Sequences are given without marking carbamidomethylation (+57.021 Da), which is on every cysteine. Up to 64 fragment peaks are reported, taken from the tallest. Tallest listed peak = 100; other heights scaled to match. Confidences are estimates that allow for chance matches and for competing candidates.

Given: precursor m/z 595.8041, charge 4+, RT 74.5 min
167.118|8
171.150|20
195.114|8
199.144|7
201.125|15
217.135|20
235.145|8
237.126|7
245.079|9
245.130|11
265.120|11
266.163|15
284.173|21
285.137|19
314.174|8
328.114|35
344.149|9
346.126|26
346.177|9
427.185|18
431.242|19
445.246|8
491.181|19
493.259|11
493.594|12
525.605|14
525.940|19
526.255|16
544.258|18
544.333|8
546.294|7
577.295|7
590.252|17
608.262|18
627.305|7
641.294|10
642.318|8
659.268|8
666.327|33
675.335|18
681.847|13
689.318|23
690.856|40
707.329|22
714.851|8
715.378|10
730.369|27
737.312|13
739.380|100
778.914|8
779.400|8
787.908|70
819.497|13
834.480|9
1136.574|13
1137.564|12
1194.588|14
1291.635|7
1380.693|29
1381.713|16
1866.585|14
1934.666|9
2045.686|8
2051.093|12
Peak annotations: y12++ (739.380) | y13++ (787.908) | y11++ (690.856) | int DET-H2O (328.114) | y11+ (1380.693) | y12-H2O++ (730.369) | int DET (346.126) | b6-H2O+ (689.318) | b6+ (707.329) | y2+ (284.173) | int PF-CO (217.135) | a2+ (171.150) | y13+++ iso1 (525.940) | y3+ (431.242) | int FH (285.137) | b5+ (544.258) | b5-H2O+ (526.255) | y2-H2O+ (266.163) | y13+++ (525.605) | y11-H2O++ (681.847) | y9+ (1136.574) | y6+ (819.497) | y12+++ iso1 (493.594) | int TY (265.120) | y12+++ (493.259) | int PF (245.130) | int PPPFSD (641.294) | int VDE (344.149) | int DE (245.079) | y10++ (642.318) | y13-NH3++ (779.400) | int PP (195.114) | int PPFSDD (659.268) | b3+ (314.174) | int PP-CO (167.118) | y4+ (544.333) | b2+ (199.144) | int TY-CO (237.126)
Candidate peptides:
1. VVDETYVPPPFSDDKFIFHK: 0.99
Calculated mass: 2379.1787 Da | Precursor error: +3.6 ppm | Matched intensity: 69% | Cleavage: one end was not made by the enzyme

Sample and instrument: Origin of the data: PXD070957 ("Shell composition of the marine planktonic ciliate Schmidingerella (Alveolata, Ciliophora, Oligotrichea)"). Recorded for this sample: organism: Schmidingerella; strain: SPMC 176; material: shells; medium: artificial seawater with f/2 medium, fed Heterocapsa triquetra and Isochrysis galbana; extract: proteinase K then trypsin digest. For digestion, trypsin was used. Fragmentation by HCD; spectra measured on Q Exactive.